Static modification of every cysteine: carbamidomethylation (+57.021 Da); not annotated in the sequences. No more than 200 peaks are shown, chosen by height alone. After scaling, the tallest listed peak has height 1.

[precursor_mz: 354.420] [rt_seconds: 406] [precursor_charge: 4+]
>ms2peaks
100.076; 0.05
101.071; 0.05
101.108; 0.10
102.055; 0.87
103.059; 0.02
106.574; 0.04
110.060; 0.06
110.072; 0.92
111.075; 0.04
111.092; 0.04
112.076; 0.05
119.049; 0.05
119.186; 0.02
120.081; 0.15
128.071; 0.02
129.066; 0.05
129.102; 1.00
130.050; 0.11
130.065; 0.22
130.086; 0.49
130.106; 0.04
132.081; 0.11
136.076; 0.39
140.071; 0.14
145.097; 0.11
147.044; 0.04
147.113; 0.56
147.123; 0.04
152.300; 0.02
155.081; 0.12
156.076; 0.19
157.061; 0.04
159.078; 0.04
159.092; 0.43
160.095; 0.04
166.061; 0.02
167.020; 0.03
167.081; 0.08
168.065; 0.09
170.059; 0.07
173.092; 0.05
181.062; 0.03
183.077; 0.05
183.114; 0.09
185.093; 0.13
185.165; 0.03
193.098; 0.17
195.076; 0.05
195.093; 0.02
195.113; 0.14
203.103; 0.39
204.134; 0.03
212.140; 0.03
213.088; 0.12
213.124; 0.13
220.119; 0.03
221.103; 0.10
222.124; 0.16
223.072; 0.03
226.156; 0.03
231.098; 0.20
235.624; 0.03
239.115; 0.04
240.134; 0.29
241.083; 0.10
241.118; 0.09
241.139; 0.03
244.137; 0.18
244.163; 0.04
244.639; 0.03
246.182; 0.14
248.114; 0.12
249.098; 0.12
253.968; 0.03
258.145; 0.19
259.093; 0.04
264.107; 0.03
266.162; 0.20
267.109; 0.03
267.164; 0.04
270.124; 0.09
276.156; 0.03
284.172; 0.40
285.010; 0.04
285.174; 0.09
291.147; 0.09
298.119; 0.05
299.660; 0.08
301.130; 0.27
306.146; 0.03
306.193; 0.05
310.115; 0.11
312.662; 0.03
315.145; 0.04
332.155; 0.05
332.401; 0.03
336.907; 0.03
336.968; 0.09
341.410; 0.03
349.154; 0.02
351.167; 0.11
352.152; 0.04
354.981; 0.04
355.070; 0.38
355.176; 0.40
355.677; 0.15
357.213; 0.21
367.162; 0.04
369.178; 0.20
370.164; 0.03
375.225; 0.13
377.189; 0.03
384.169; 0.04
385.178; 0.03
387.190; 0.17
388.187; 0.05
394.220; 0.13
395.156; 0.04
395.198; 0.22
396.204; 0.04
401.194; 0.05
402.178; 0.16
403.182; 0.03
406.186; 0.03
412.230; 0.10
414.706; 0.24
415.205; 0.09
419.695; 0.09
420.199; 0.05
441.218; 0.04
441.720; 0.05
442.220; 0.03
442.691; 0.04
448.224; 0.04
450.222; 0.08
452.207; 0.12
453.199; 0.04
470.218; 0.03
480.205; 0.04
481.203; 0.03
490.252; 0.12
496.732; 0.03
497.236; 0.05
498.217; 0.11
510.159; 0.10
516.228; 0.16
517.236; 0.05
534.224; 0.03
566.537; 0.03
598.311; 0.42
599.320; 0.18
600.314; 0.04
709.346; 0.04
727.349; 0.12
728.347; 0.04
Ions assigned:
147.113,y1
284.172,y2
412.230,y3
598.311,y4
299.660,y4^2
727.349,y5
414.706,y6^2
450.222,y7^2
258.145,b2
387.190,b3
516.228,b4
129.102,y1-H2O
130.086,y1-NH3
266.162,y2-H2O
394.220,y3-H2O
395.198,y3-NH3
291.147,y4-NH3^2
709.346,y5-H2O
406.186,y6-NH3^2
441.218,y7-H2O^2
240.134,b2-H2O
241.118,b2-NH3
369.178,b3-H2O
370.164,b3-NH3
185.093,b3-H2O^2
498.217,b4-H2O
101.108,a1
452.207,int WQH
101.071,immonium Q
102.055,immonium E
110.072,immonium H
159.092,immonium W
103.059,immonium E+i
111.075,immonium H+i
160.095,immonium W+i
241.139,b2-H2O+i
267.164,y2-H2O+i
285.174,y2+i
396.204,y3-NH3+i
415.205,y6^2+i
517.236,b4+i
728.347,y5+i
Best candidate: KEEEATEWQHK
Reliability: 99%
Not ruled out: n/a
Modifications: none | Chemical formula: C61H91N17O22 | Bond coverage: 9 of 10 | From protein: Radixin (RDX, P35241) | Location: 438-448 | Organism: Homo sapiens

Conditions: This one is from Homo sapiens. Sample details: method: Q Exactive, LC-MS/MS. The proteins were cleaved with trypsin. Fragmentation type: HCD.